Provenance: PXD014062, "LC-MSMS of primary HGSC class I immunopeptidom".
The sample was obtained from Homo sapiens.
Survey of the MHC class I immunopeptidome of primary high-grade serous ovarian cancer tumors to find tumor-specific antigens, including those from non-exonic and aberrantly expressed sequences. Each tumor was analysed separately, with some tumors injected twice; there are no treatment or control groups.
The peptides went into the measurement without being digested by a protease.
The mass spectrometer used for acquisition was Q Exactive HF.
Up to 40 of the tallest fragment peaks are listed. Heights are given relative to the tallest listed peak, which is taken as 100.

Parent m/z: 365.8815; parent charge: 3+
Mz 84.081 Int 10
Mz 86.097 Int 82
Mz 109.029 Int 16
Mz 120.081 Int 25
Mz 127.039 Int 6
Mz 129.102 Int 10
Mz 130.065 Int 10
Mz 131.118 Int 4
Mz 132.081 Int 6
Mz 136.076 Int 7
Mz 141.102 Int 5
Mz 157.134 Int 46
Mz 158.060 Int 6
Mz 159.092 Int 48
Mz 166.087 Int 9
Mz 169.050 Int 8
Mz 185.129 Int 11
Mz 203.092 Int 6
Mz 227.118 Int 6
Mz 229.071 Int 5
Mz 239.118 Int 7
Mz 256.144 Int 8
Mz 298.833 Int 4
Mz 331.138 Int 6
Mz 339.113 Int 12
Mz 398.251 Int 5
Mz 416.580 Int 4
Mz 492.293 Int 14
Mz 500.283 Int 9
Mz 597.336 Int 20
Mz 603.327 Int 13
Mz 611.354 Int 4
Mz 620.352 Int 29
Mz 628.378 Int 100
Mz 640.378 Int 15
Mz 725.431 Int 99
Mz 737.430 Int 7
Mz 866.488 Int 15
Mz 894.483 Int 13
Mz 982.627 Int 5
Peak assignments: y5 at 628.38, y6 at 725.43, b2 at 185.13, y1-H2O at 129.10, y5-NH3 at 611.35, y7-NH3 at 894.48, a2 at 157.13, K-NH3 immonium at 84.08, L/I immonium at 86.10, W immonium at 159.09
Likeliest peptide: ALWPPVREK
Confidence: probable, 90%
Also possible: none
Modified residues: none
Molecular formula: C52H82N14O12
Monoisotopic mass: 1094.6237 Da
Precursor error: -0.9 ppm
Cleavages seen: 3 of 8
From protein: TRPM8 channel-associated factor 1 (TCAF1, Q9Y4C2)
Position in protein: 801-809
Organism: Homo sapiens
Order not fixed by the main ion series: A1-L2, P5-K9